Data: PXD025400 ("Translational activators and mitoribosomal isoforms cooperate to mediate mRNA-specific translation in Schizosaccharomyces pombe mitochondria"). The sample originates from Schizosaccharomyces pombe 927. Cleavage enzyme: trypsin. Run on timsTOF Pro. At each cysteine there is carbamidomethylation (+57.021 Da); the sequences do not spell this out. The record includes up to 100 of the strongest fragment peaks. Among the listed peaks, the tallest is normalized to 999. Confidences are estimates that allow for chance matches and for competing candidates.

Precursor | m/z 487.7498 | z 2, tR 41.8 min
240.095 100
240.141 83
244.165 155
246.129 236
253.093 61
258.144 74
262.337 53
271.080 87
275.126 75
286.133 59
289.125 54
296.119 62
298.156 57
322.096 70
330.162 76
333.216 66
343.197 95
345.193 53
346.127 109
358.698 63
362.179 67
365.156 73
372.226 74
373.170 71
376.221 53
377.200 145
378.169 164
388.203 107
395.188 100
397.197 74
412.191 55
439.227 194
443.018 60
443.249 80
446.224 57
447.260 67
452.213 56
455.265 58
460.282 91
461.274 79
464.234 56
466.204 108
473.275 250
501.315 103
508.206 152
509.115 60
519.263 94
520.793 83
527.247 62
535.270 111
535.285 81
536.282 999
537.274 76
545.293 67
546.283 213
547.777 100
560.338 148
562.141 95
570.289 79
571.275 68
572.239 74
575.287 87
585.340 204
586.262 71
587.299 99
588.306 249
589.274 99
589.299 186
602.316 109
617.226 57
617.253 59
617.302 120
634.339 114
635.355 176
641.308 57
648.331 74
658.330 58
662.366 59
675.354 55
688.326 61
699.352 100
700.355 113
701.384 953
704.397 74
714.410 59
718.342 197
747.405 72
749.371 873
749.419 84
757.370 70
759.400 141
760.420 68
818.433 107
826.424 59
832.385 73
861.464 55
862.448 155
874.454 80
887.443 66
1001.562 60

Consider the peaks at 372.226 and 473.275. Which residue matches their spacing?
The two peaks differ by 101.049; this matches threonine (T), residue mass 101.048.

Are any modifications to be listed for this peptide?
None to report.

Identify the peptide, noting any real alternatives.
CIIDTQPK (high, 99%)

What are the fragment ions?
244.17 [y2], 246.13 [a2], 372.23 [y3], 455.27 [y4-H2O], 473.28 [y4], 570.29 [y5-H2O], 571.28 [y5-NH3], 588.31 [y5], 701.38 [y6]

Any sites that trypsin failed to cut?
Missed sites: 0.

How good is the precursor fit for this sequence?
Theoretical m/z 487.7524; mass error -5.4 ppm.